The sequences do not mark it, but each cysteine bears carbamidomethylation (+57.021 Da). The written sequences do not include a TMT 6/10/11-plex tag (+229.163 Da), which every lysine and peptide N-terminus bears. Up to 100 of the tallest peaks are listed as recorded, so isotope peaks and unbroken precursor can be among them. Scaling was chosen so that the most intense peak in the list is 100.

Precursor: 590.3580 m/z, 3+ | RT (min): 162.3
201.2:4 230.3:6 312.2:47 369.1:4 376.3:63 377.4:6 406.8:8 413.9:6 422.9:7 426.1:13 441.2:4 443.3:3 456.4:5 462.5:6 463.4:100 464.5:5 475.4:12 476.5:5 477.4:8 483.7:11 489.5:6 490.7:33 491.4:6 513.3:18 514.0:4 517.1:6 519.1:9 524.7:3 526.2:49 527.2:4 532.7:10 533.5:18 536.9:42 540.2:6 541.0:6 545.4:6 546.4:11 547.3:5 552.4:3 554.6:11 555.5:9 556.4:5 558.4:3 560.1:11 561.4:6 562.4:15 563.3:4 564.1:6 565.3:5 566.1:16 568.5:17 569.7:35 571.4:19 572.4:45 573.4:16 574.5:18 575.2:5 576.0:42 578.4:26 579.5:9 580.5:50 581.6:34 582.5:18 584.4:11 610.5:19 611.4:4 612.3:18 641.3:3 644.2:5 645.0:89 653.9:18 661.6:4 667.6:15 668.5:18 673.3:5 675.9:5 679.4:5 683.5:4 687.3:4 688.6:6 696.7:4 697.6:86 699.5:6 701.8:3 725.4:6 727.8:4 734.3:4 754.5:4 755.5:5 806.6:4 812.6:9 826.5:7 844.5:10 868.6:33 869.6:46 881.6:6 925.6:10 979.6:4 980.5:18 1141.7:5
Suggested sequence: DLLQIIFSFSK
Confidence in the match: 99%
Modified residues: only the fixed ones
Formula: C79[13C]8H139N15[15N]2O21
Monoisotopic mass: 1768.0541 Da
Mass error: -1.1 ppm
Explained intensity: 37%
Bond coverage: 8 of 10
From protein: Leucine-rich PPR motif-containing protein, mitochondrial (LRPPRC, P42704)
Precursor neutral mass: 1768.052 Da
Order not shown by the fragments: D1-L3
Assignments: 376.3 -> y(1)+; 377.4 -> y(1)+ M+1; 422.9 -> y(5)++; 463.4 -> y(2)+; 464.5 -> y(2)+ M+1; 536.9 -> b(7)++; 571.4 -> b(3)+; 580.5 -> b(8)++; 584.4 -> precursor-H2O+++; 610.5 -> y(3)+; 611.4 -> y(3)+ M+1; 645.0 -> b(9)-H2O++; 653.9 -> b(9)++; 697.6 -> b(10)++ or y(4)+; 699.5 -> b(4)+; 812.6 -> b(5)+; 844.5 -> y(5)+; 925.6 -> b(6)+

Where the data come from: Source organism: Homo sapiens. Digestion of the proteins employed trypsin. The measurements used Orbitrap Fusion Lumos as the mass spectrometer and CID for fragmentation. Low-resolution MS/MS; allow 0.5 m/z on fragment masses.